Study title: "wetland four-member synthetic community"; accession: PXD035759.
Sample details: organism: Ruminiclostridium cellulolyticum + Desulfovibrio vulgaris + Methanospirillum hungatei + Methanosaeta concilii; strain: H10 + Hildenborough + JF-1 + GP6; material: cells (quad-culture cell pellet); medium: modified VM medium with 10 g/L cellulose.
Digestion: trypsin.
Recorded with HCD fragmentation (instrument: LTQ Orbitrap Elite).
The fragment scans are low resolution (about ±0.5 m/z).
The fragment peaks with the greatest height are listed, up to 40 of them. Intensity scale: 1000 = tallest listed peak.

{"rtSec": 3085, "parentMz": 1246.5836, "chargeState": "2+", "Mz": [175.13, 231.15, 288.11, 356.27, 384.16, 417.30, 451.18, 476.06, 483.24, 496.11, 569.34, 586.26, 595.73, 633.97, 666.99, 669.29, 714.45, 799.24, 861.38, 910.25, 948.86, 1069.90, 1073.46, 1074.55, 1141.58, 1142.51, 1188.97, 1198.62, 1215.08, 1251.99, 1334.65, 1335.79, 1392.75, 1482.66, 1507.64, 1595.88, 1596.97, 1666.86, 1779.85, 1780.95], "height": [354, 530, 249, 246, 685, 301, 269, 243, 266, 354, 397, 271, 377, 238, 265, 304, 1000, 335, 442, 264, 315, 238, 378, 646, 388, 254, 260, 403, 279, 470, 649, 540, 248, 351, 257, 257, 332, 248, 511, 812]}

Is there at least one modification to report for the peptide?
Negative.

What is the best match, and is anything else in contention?
TEGYYVLANFSSSPDFPAELER (0.99)

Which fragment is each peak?
175.13 y1, 231.15 b2, 288.11 b3, 417.30 y3, 451.18 b4, 586.26 a5, 714.45 y6, 861.38 y7, 1073.46 y9, 1141.58 b10-NH3, 1142.51 b10-NH3 isotope, 1334.65 y12, 1335.79 y12 isotope, 1595.88 y14, 1666.86 y15, 1779.85 y16

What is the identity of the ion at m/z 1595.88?
The identity of the m/z 1595.88 peak is y14: the last 14 residues (NFSSSPDFPAELER), charge 1+.

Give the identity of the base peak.
The peak at m/z 714.45 is the ion y6, which here means the last 6 residues (PAELER), charge 1+.